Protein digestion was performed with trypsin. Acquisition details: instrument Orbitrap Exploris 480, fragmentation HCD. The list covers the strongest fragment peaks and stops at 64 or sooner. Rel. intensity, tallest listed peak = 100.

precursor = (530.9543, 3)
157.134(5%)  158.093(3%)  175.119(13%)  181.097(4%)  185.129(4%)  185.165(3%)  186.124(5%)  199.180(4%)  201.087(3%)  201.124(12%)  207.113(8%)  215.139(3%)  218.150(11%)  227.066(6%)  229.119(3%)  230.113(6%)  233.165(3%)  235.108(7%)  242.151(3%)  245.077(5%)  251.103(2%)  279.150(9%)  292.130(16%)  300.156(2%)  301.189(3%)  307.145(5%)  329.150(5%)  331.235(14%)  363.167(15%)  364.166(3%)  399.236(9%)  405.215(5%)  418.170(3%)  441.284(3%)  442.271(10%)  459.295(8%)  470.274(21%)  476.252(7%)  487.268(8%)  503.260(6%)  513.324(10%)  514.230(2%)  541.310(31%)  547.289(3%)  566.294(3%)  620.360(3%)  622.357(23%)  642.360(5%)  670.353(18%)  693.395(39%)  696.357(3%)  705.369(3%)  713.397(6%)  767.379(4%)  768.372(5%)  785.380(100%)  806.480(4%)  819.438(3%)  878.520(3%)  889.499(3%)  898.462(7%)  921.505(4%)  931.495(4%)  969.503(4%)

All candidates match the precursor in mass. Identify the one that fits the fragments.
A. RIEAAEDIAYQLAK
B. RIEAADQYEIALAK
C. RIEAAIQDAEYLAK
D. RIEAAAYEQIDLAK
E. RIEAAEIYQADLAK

RIEAAEDIAYQLAK, labeled A. Ion types: b and y; matched: 14 for A, 5 for B, 5 for C, 5 for D and 7 for E.

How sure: 99%
Annotation:
| m/z | ion |
|---|---|
| 157.134 | internal-IA-CO |
| 185.129 | internal-IA |
| 201.087 | internal-EA |
| 201.124 | y2-NH3 |
| 207.113 | internal-AY-CO |
| 218.150 | y2 |
| 227.066 | internal-ED-H2O |
| 229.119 | internal-DI |
| 235.108 | internal-AY |
| 242.151 | internal-QL |
| 245.077 | internal-ED |
| 292.130 | internal-YQ |
| 300.156 | internal-DIA |
| 331.235 | y3 |
| 363.167 | internal-AYQ |
| 399.236 | b3 |
| 405.215 | internal-YQL |
| 441.284 | y4-H2O |
| 442.271 | y4-NH3 |
| 459.295 | y4 |
| 470.274 | b4 |
| 476.252 | b9-H2O++ |
| 541.310 | b5 |
| 622.357 | y5 |
| 642.360 | a6 |
| 670.353 | b6 |
| 693.395 | y6 |
| 785.380 | b7 |
| 806.480 | y7 |
| 898.462 | b8 |
| 921.505 | y8 |
| 969.503 | b9 |